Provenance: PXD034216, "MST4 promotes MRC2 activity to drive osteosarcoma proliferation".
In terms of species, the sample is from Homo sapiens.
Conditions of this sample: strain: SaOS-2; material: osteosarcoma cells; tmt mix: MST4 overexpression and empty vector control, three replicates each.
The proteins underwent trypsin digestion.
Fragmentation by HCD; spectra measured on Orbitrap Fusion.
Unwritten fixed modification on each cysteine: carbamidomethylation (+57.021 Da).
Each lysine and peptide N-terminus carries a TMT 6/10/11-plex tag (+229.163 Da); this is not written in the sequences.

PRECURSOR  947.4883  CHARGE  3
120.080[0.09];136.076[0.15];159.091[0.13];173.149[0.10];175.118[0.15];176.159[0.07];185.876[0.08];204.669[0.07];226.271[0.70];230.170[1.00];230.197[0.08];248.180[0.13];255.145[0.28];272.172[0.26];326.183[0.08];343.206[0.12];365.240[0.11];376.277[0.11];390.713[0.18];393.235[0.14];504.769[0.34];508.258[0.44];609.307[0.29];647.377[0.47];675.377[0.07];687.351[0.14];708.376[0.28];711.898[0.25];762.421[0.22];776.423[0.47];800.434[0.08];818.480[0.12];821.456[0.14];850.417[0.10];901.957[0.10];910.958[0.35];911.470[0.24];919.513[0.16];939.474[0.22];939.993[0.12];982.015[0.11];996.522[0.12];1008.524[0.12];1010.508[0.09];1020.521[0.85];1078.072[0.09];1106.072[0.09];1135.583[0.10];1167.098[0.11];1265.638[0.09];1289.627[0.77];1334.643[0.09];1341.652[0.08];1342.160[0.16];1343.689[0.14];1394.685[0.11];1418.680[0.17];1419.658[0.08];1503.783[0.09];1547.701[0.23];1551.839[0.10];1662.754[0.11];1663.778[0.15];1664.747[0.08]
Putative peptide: YDTVLKDEEPGDGLYGWTAPR
Posterior probability: 99%
Modified residues: only the fixed ones
Theoretical neutral mass: 2839.4434 Da
Precursor error: -0.1 ppm
Intensity explained: 64%
Cleavages seen: 17 of 20
Protein match: G patch domain-containing protein 1 (GPATCH1, Q9BRR8)
Residues: 307-327
Species: Homo sapiens
Measured neutral mass: 2839.443 Da
Peaks accounted for: 175.118 is y1, 272.172 is y2, 343.206 is y3, 687.351 is y6, 850.417 is y7, 1020.521 is y9, 1289.627 is y12, 1418.680 is y13, 1547.701 is y14, 1662.754 is y15, 1010.508 is y16++, 1167.098 is y19++, 393.235 is b1, 508.258 is b2, 609.307 is b3, 708.376 is b4, 821.456 is b5, 647.377 is b7++, 711.898 is b8++, 1551.839 is b9, 776.423 is b9++, 910.958 is b12++, 939.474 is b13++, 1106.072 is b16++, 255.145 is y2-NH3, 326.183 is y3-NH3, 901.957 is b12-H2O++, 365.240 is a1, 136.076 is imm. Y, 159.091 is imm. W, 230.170 is whole tag